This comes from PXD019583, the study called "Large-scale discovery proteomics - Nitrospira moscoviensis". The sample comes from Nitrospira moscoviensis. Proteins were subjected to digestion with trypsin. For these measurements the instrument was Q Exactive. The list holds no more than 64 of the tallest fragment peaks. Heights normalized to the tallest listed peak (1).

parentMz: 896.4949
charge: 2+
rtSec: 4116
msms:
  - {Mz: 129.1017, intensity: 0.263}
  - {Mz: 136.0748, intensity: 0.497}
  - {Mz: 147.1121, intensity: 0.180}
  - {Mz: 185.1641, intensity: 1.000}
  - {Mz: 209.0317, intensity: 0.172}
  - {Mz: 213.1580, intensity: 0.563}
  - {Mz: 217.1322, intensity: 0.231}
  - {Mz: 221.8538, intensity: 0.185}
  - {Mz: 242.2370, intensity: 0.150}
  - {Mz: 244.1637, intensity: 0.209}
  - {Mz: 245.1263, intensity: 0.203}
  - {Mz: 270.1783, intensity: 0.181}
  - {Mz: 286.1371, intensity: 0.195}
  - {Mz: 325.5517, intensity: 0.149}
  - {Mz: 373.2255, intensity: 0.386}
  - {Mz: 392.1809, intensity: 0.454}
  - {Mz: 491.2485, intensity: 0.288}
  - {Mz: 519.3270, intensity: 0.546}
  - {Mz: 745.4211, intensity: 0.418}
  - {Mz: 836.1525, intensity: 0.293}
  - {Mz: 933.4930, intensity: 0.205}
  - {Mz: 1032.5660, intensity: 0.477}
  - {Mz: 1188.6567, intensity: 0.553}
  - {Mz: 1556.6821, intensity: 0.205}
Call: VLYDIGVVSTPEPFKK
Confidence: 99%
Other candidates: none
Mods: none
Chemical formula: C85H134N18O24
Theoretical neutral mass: 1790.9818 Da
Mass error: -3.7 ppm
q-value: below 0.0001
Protein match: Leucine--tRNA ligase (leuS, A0A0K2GJ43)
Location: 556-571
Protein's organism: Nitrospira moscoviensis
Order taken from the database: V1-L2, Y3-D4, G6-V7, S9-T10, P11-E12, P13-K15
Labelled peaks:
129.1017,y1-H2O
136.0748,imm(Y)
147.1121,y1
185.1641,a2
213.1580,b2
217.1322,internal-PF-CO
245.1263,internal-PF
270.1783,internal-IGV
286.1371,internal-DIG
392.1809,internal-LYD
491.2485,b4
519.3270,y4
745.4211,y6
933.4930,y8
1032.5660,y9
1188.6567,y11